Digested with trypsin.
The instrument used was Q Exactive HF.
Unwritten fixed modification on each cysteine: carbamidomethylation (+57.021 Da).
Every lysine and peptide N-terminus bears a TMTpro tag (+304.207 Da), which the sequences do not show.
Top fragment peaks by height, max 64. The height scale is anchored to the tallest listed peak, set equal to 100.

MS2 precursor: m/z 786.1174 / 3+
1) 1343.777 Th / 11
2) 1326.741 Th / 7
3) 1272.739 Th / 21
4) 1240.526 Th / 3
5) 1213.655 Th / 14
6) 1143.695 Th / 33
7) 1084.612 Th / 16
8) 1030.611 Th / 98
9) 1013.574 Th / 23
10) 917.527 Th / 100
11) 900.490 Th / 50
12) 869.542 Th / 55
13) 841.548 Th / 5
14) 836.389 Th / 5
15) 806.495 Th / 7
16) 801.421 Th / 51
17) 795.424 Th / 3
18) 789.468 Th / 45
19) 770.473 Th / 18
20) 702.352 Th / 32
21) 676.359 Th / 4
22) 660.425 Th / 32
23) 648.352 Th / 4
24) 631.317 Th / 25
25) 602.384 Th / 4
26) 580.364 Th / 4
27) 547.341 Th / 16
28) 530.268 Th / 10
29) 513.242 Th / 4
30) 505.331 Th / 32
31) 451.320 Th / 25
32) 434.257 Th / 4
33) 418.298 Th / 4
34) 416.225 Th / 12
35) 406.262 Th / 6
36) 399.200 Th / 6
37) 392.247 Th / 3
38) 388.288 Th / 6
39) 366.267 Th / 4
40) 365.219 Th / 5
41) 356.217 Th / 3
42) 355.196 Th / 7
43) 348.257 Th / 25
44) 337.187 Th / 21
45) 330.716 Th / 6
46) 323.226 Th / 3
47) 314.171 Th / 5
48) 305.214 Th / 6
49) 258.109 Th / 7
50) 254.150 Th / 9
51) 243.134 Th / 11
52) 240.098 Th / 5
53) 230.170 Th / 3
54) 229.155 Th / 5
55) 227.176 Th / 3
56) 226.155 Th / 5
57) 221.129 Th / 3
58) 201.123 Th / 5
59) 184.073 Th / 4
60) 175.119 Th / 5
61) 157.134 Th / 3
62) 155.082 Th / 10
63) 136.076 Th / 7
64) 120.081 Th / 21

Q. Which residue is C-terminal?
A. Arginine (R)

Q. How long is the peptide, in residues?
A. It has 19 residues.

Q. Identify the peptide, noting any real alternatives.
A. {"EILEQLLEAIVVATNPSGR": 0.99}

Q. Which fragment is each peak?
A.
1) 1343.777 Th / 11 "b9"
2) 1326.741 Th / 7 "y13"
3) 1272.739 Th / 21 "b8"
4) 1240.526 Th / 3 "n/a"
5) 1213.655 Th / 14 "y12"
6) 1143.695 Th / 33 "b7"
7) 1084.612 Th / 16 "y11"
8) 1030.611 Th / 98 "b6"
9) 1013.574 Th / 23 "y10"
10) 917.527 Th / 100 "b5"
11) 900.490 Th / 50 "y9"
12) 869.542 Th / 55 "n/a"
13) 841.548 Th / 5 "n/a"
14) 836.389 Th / 5 "n/a"
15) 806.495 Th / 7 "n/a"
16) 801.421 Th / 51 "y8"
17) 795.424 Th / 3 "n/a"
18) 789.468 Th / 45 "b4"
19) 770.473 Th / 18 "n/a"
20) 702.352 Th / 32 "y7"
21) 676.359 Th / 4 "n/a"
22) 660.425 Th / 32 "b3"
23) 648.352 Th / 4 "n/a"
24) 631.317 Th / 25 "y6"
25) 602.384 Th / 4 "n/a"
26) 580.364 Th / 4 "n/a"
27) 547.341 Th / 16 "b2"
28) 530.268 Th / 10 "y5"
29) 513.242 Th / 4 "y5-NH3"
30) 505.331 Th / 32 "n/a"
31) 451.320 Th / 25 "n/a"
32) 434.257 Th / 4 "b1"
33) 418.298 Th / 4 "n/a"
34) 416.225 Th / 12 "y4"
35) 406.262 Th / 6 "a1"
36) 399.200 Th / 6 "y4-NH3"
37) 392.247 Th / 3 "n/a"
38) 388.288 Th / 6 "n/a"
39) 366.267 Th / 4 "n/a"
40) 365.219 Th / 5 "n/a"
41) 356.217 Th / 3 "internal-ILE"
42) 355.196 Th / 7 "n/a"
43) 348.257 Th / 25 "n/a"
44) 337.187 Th / 21 "n/a"
45) 330.716 Th / 6 "n/a"
46) 323.226 Th / 3 "n/a"
47) 314.171 Th / 5 "internal-LEA"
48) 305.214 Th / 6 "cleaved tag"
49) 258.109 Th / 7 "internal-EQ"
50) 254.150 Th / 9 "n/a"
51) 243.134 Th / 11 "internal-LE"
52) 240.098 Th / 5 "internal-EQ-H2O"
53) 230.170 Th / 3 "n/a"
54) 229.155 Th / 5 "n/a"
55) 227.176 Th / 3 "internal-IL"
56) 226.155 Th / 5 "n/a"
57) 221.129 Th / 3 "n/a"
58) 201.123 Th / 5 "n/a"
59) 184.073 Th / 4 "n/a"
60) 175.119 Th / 5 "y1"
61) 157.134 Th / 3 "n/a"
62) 155.082 Th / 10 "n/a"
63) 136.076 Th / 7 "n/a"
64) 120.081 Th / 21 "n/a"

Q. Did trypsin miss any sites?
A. Zero.